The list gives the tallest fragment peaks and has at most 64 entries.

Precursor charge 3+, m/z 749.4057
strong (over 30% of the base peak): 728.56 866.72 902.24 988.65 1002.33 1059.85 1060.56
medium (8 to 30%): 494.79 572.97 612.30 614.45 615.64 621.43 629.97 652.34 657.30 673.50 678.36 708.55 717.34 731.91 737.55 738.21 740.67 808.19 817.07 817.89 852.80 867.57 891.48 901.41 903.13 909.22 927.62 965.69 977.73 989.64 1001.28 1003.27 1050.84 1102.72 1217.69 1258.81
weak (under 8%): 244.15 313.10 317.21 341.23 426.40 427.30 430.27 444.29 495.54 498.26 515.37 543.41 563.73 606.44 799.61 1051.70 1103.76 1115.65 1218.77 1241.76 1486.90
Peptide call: KDSIAVESAKDNPYANLIAVK (high, 99%)
Modified residues: none | Elemental formula: C99H164N26O33 | Theoretical neutral mass: 2245.1954 Da | Error: -0.1 ppm | Bond coverage: 15 of 20 | From protein: Lipoprotein (NWMN_0782, A0A0H3K6X5) | Residues: 216-236 | Neutral mass: 2245.195 Da | Order taken from the database: S3-I4, E7-A9, A15-N16, V20-K21
Peak identities:
  1059.85 y20++
  902.24 y17++
  1002.33 y19++
  988.65 y9
  728.56 y7
  866.72 y16++
  629.97 b12++
  989.64 y9 13C
  1001.28 b19++
  817.07 y15++
  1050.84 b20++ or y20-H2O++
  494.79 y9++
  852.80 b16++
  901.41 b9
  891.48 y8
  614.45 b6
  1102.72 y10
  965.69 b18++
  808.19 y15-H2O++
  572.97 b11++
  909.22 b17++
  678.36 b13++
  1217.69 y11
  1258.81 b12
  673.50 y12++
  1218.77 y11 13C
  606.44 b17+++
  444.29 b4
  430.27 y4
  1103.76 y10 13C
  543.41 y5
  244.15 b2
  317.21 y3
  426.40 b4-H2O
  1486.90 y14-NH3
  498.26 b5-NH3

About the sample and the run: Origin (species): Staphylococcus aureus subsp. aureus str. Newman. Experimental condition: strain: Newman; material: cells; medium: chemically defined medium without methionine; treatment: methionine addition after methionine deprivation; dose: 10 mM methionine. Digestion: trypsin. Expect fragment mass errors of up to 0.5 m/z.